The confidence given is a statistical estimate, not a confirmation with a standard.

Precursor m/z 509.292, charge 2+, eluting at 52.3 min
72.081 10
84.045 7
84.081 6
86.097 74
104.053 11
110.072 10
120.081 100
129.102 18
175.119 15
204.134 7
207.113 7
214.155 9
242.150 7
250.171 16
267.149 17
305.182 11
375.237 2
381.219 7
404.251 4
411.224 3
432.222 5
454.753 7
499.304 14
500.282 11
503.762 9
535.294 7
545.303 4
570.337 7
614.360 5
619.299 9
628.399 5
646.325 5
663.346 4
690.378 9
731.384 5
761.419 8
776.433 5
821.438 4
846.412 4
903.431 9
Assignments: y2 +GK = 204.13 | y3 +T = 305.18 | y4 +V = 404.25 | y5 +M = 535.29 | y6 +Q = 663.35 | y7 +L = 776.43 | b2 +QL = 242.15 | y1-H2O = 129.10 | y6-NH3 = 646.33 | a2 = 214.16 | p-H2O²⁺ = 500.28 | Imm-V = 72.08 | Imm-Q-NH3 = 84.05 | Imm-K-NH3 = 84.08 | Imm-L/I = 86.10 | Imm-M = 104.05
Matches:
#1 QLLQMVTGK	0.99
Modifications: none
Monoisotopic mass: 1016.5689 Da
Explained intensity: 41%
Bond coverage: 6 of 8
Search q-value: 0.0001
From protein: Sentrin-specific protease 1 (Senp1, P59110)
Location: 196-204
Taxon: Mus musculus
Neutral mass: 1016.569 Da
Residues the ladder does not order: Q1-L2, G8-K9
Probably co-isolated: IGDWLQER, charge 2, m/z 508.76; its peaks: y1 = 175.12 | y3 = 432.22 | y4 = 545.30 | y5 = 731.38 | y6 = 846.41 | y7 = 903.43

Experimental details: The sample was taken from Mus musculus. Conditions of this sample: material: nuclear extract; extract: GFP-trap immunoprecipitate. Proteins were proteolysed with trypsin. Instrument and fragmentation method: Q Exactive HF-X, HCD.